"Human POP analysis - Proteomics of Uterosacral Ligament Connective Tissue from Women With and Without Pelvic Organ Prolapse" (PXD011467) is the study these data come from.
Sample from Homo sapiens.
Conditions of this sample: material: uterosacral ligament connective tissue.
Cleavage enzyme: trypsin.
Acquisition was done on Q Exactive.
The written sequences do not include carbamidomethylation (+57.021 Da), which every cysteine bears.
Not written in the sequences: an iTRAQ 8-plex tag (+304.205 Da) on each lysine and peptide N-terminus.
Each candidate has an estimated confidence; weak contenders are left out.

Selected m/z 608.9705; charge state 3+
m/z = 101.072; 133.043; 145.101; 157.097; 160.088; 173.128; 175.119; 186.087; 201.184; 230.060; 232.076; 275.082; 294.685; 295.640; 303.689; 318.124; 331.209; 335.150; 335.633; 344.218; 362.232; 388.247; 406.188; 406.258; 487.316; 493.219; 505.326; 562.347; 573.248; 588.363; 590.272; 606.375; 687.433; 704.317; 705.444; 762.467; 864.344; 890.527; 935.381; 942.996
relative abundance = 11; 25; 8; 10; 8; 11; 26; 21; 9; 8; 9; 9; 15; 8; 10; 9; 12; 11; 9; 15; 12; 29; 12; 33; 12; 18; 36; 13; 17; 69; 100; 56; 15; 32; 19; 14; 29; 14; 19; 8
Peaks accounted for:
* 175.119 = y(1)
* 335.150 = y(2)
* 406.188 = y(3)
* 493.219 = y(4)
* 590.272 = y(5)
* 295.640 = y(5) 2+
* 704.317 = y(6)
* 864.344 = y(7)
* 935.381 = y(8)
* 406.258 = b(1)
* 505.326 = b(2)
* 606.375 = b(3)
* 705.444 = b(4)
* 762.467 = b(5)
* 890.527 = b(6)
* 318.124 = y(2)-NH3
* 573.248 = y(5)-NH3
* 487.316 = b(2)-H2O
* 588.363 = b(3)-H2O
* 687.433 = b(4)-H2O
* 157.097 = int VG
* 186.087 = int GQ
* 232.076 = int AC
* 275.082 = int CN
* 101.072 = immonium Q
* 133.043 = immonium C(cam)
Sequences that fit:
1. TVTVGQACNPSACR | 0.99
Modified residues: only the fixed ones
Chemical formula: C66[13C]7H125N24[15N]O25S2
Theoretical neutral mass: 1823.8925 Da
Protein match: Filamin-A (FLNA, P21333)
Protein positions: 471-484
Organism: Homo sapiens
Observed mass: 1823.890 Da
Termini: one end was not made by the enzyme